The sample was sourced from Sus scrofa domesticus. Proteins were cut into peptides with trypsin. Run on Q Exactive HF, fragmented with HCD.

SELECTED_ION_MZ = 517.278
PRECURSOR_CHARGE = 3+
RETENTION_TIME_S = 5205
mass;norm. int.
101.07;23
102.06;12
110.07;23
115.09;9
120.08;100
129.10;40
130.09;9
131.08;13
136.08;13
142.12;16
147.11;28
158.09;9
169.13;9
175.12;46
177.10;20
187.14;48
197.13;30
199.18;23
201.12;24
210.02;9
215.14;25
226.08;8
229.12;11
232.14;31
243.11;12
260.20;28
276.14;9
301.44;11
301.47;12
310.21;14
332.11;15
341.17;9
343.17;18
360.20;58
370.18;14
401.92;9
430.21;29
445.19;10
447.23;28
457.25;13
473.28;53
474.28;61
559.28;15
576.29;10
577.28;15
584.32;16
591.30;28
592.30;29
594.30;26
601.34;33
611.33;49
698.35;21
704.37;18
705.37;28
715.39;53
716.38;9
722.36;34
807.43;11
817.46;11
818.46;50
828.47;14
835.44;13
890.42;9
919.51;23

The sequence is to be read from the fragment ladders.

Precursor record: m/z 517.278 | charge 3+ | neutral mass 1548.812 Da.

The y series is read from the C-terminus and starts from water plus a proton (19.018):
y1 175.12: +156.10 = R
y2 232.14: +57.02 = G
y3 360.20: +128.06 = Q
y4 473.28: +113.08 = L/I
y5 601.34: +128.06 = Q
y6 715.39: +114.05 = N
y7 828.47: +113.08 = L/I
Spacing between the final y ion and MH+: 721.35 = an unassigned stretch

For the b series, read from the N-terminus and start from a proton (1.007):
b? 447.23: +446.22 = an unassigned stretch
b? 594.30: +147.07 = F
b? 722.36: +128.06 = Q
b? 835.44: +113.08 = L/I

Putting the steps together: [gap 446.22]FQLNQLQGR. This is not a full sequence. L stands for leucine or isoleucine, which have the same mass.

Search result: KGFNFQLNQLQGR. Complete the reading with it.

446.22 = KGFN (calculated 446.228)
Whole peptide: calculated 1548.816 Da, measured 1548.812.

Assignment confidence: 0.99
Peak labels: 175.12 -> y1, 232.14 -> y2, 360.20 -> y3, 473.28 -> y4, 601.34 -> y5, 715.39 -> y6, 828.47 -> y7, 447.23 -> b4, 594.30 -> b5, 722.36 -> b6, 835.44 -> b7, 158.09 -> y1-17, 343.17 -> y3-17, 584.32 -> y5-17, 698.35 -> y6-17, 430.21 -> b4-17, 576.29 -> b5-18, 577.28 -> b5-17, 243.11 -> NQ internal, 101.07 -> Q immonium, 120.08 -> F immonium